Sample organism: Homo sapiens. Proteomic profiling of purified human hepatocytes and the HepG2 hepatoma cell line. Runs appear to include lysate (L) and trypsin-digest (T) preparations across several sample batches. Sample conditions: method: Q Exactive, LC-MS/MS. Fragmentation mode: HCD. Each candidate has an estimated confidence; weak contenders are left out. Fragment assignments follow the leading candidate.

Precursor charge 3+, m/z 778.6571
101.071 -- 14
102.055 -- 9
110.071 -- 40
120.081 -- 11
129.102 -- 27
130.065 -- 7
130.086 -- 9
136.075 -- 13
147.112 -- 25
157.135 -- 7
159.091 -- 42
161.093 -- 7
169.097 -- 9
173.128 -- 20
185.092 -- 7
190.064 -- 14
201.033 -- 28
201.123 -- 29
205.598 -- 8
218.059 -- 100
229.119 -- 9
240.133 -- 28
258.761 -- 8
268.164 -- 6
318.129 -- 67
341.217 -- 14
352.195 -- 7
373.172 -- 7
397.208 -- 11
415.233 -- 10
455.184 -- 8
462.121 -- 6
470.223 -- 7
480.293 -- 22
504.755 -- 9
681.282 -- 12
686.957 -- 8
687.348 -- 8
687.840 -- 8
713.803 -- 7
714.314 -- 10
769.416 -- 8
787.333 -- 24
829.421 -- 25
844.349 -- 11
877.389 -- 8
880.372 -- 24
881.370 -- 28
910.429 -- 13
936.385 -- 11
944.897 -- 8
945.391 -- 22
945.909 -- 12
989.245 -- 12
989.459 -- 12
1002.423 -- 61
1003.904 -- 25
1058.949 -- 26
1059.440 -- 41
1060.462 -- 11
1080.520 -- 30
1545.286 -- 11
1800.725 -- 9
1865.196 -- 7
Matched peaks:
318.129: y3 +PSD
455.184: y4 +H
681.282: y6 +PE
713.803: y12(2+)
787.333: y13(2+) +F
880.372: y14(2+) +W
944.897: y15(2+) +E
1002.423: y16(2+) +D
1058.949: y17(2+) +I
218.059: b2 +GC[Carbamidomethyl]
936.385: y15-NH3(2+)
190.064: a2
102.055: immonium E
110.071: immonium H
120.081: immonium F
159.091: immonium W
Likeliest peptide: GC[Carbamidomethyl]IDEWFEVNRSC[Carbamidomethyl]PEHPSD
Probability: 99%
Modified residues: carbamidomethylation on C2 and carbamidomethylation on C13 | Monoisotopic mass: 2332.9477 Da | Error: +0.7 ppm | Matched intensity: 41%